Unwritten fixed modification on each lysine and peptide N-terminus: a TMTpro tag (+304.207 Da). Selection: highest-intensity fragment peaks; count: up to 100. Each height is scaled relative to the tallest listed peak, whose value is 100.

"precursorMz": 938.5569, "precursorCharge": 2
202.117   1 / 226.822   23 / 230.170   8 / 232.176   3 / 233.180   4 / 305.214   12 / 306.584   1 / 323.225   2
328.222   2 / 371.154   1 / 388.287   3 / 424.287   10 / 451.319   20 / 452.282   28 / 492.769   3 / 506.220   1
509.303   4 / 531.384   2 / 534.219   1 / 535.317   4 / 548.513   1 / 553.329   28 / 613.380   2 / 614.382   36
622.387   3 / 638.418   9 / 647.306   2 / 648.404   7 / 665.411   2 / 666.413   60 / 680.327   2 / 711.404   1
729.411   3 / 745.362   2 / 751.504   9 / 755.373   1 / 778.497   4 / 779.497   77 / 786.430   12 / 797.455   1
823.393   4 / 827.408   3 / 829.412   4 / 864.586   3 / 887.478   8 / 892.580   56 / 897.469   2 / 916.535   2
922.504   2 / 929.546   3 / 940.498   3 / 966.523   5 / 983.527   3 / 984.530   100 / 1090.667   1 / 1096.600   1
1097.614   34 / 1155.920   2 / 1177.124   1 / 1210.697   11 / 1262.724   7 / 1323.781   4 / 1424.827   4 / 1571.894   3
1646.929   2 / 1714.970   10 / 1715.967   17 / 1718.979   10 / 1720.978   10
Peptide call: FTLILPTGDYK
Confidence in the match: confident, 99%
Chemical formula: C77[13C]14H144N14[15N]4O23; Theoretical neutral mass: 1875.1003 Da; Precursor error: -0.6 ppm; Share of listed intensity explained: 79%; Backbone bonds with an ion: 10 of 10; Source protein: Transporter (Bd0260, Q6MR39); Observed mass: 1875.099 Da; Order taken from the database: none
Interpreted peaks: y1 451.319 | y2 614.382 | y3 729.411 | y4 786.430 | y5 887.478 | y6 984.530 | y6^2+ 492.769 | y7 1097.614 | y8 1210.697 | y9 1323.781 | y10 1424.827 | b1 452.282 | b2 553.329 | b3 666.413 | b4 779.497 | b5 892.580 | b9 1262.724 | y3-H2O 711.404 | y6-H2O 966.523 | b2-H2O 535.317 | b3-H2O 648.404 | a1 424.287 | a3 638.418 | a4 751.504 | a5 864.586 | precursor-H2O^2+ 929.546 | int. TLI 328.222 | int. PTGD 371.154 | int. PTGDY 534.219 | tag ion 305.214

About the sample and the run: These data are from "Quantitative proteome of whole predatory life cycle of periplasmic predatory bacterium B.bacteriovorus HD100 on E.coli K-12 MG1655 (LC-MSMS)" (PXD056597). Material from Bdellovibrio bacteriovorus HD100 was analysed. Sample conditions: strain: HD100 and K-12 MG1655; material: cell pellet; genotype: wild type; medium: Ca/HEPES buffer. Protein digestion was performed with trypsin. Tandem mass spectra were obtained on Orbitrap Fusion Lumos.